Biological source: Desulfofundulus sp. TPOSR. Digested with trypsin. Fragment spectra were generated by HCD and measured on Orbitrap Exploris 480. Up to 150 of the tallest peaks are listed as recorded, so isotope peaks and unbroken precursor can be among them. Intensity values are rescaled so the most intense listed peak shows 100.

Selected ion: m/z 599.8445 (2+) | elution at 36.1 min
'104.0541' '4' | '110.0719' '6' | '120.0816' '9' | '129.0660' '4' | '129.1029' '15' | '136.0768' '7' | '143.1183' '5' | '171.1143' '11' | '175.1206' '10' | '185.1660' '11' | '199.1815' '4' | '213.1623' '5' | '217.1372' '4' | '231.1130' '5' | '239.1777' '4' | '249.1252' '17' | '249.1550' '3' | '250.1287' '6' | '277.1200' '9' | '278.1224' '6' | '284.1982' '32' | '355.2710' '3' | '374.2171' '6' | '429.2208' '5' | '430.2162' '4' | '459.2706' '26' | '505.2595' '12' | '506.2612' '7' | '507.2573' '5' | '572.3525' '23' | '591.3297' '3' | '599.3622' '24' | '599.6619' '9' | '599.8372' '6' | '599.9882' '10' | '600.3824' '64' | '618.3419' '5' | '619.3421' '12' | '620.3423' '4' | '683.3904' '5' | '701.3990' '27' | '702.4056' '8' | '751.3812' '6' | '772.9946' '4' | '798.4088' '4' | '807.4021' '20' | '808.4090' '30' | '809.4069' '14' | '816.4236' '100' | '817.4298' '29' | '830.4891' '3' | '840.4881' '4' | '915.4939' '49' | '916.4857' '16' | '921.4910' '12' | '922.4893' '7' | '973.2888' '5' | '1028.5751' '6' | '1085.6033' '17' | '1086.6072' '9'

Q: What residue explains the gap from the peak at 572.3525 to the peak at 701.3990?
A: The spacing comes out at 129.0465. That corresponds to glutamate (E), residue mass 129.0426.

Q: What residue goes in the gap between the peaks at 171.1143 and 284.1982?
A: gap=113.0839; residue=leucine or isoleucine (L/I); residue mass=113.0841

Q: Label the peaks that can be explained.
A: 175.1206: y1+; 459.2706: y4+; 572.3525: y5+; 701.3990: y6+; 816.4236: y7+; 915.4939: y8+; 1028.5751: y9+; 1085.6033: y10+; 171.1143: b2+; 284.1982: b3+; 683.3904: y6-H2O+; 798.4088: y7-H2O+; 143.1183: a2+; 591.3297: parent-NH3++; 185.1660: internal LV-CO; 213.1623: internal LV; 702.4056: y6+ isotope; 817.4298: y7+ isotope; 1086.6072: y10+ isotope

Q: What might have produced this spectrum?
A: LGLVDELGNLR 99%